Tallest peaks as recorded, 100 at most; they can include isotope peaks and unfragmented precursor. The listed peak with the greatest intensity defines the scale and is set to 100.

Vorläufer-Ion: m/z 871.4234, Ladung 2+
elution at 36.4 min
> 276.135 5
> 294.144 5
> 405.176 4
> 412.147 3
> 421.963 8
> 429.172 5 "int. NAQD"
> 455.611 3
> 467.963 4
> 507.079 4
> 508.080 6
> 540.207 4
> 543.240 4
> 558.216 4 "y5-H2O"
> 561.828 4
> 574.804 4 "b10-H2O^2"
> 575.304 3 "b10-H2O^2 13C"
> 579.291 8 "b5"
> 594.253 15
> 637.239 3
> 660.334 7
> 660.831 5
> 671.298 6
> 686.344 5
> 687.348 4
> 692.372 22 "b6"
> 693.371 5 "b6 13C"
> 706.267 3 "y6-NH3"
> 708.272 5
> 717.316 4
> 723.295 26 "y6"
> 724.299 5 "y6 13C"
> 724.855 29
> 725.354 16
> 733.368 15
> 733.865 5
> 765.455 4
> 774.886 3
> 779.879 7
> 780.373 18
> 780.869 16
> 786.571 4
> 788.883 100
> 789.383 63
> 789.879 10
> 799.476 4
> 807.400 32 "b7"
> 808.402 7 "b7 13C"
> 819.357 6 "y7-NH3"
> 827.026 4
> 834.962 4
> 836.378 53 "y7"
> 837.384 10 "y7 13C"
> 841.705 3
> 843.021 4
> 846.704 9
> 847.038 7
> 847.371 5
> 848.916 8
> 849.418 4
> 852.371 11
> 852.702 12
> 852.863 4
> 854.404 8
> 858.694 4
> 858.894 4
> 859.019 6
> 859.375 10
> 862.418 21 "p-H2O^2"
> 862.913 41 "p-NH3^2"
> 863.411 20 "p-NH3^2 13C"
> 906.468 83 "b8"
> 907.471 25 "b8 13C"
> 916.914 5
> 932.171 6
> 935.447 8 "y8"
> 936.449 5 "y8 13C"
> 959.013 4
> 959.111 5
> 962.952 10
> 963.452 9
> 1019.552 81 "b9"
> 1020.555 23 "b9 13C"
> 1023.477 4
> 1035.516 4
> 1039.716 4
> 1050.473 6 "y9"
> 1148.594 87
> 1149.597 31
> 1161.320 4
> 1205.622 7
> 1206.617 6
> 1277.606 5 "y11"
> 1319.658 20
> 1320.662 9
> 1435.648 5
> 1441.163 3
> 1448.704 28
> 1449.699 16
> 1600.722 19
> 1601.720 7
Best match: DLVHNLDVIFNAQDE
Confidence: 90%
Mods: none
Explained intensity: 39%
Cleavages seen: 6 of 14
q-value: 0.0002
Neutral mass: 1740.832 Da
Termini: one end was not made by the enzyme
Residues the ladder does not order: D1-H4, F10-E15

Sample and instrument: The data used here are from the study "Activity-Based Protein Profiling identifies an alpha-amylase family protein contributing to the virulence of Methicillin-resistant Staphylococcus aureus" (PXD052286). Sample: Staphylococcus aureus. Conditions of this sample: strain: USA300 JE2; material: cells; medium: tryptic soy agar with 100 mM MgCl2; time: 24 h growth; extract: streptavidin enrichment of probe-labelled proteins. Protease for the digest: trypsin. MS instrument: LTQ Orbitrap | fragmentation: CID.